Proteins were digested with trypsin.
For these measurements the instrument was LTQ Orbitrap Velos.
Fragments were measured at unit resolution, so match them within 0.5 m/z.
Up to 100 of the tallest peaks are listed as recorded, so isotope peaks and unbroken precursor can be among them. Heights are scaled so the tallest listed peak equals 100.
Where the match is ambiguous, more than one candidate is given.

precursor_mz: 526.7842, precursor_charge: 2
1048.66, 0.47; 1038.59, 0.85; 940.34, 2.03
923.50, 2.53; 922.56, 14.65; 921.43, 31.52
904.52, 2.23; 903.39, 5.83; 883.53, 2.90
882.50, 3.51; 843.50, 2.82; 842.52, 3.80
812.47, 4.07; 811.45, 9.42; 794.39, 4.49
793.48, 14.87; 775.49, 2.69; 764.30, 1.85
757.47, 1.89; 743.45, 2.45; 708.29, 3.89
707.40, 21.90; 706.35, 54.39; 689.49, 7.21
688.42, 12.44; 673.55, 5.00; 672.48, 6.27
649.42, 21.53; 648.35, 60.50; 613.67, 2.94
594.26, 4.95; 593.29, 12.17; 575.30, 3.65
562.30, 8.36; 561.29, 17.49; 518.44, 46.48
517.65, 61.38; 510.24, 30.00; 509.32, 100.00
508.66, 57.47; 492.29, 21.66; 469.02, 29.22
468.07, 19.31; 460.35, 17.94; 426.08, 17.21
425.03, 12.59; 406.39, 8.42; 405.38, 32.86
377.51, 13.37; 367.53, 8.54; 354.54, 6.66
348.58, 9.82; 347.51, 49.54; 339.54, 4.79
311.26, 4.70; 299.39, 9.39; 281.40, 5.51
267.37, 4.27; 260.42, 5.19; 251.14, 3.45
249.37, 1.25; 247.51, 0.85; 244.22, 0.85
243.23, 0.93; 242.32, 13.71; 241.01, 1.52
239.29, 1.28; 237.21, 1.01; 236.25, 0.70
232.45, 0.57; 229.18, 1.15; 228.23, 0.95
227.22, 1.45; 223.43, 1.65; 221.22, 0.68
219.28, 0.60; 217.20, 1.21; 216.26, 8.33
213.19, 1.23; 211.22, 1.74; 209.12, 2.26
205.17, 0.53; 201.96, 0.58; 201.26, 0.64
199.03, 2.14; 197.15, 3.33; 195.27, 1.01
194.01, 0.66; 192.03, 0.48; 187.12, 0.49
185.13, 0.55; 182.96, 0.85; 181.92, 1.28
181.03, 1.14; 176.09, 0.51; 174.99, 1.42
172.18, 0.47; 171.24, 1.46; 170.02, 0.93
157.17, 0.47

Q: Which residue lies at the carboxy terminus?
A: Leucine or isoleucine [L/I].

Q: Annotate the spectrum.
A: 242.32 b3, 260.42 y2, 347.51 y3, 405.38 b4, 406.39 b4 13C, 460.35 y4, 492.29 b5, 517.65 precursor-H2O++, 561.29 y5, 562.30 y5 13C, 575.30 b6-H2O, 593.29 b6, 594.26 b6 13C, 648.35 y6, 649.42 y6 13C, 688.42 b7-H2O, 689.49 b7-H2O 13C, 706.35 b7, 707.40 b7 13C, 775.49 b8-H2O, 793.48 b8, 811.45 y7, 812.47 y7 13C, 882.50 y8, 903.39 b9-H2O, 921.43 b9, 922.56 b9 13C

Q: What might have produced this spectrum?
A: {"GLAYSTISQL": 0.99}

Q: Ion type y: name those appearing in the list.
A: y2, y3, y4, y5, y6, y7 and y8.

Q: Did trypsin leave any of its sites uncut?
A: No site was missed.

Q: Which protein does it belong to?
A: NAD(P)H-quinone oxidoreductase chain 5 (ndhF, Q55429), residues 318 to 327.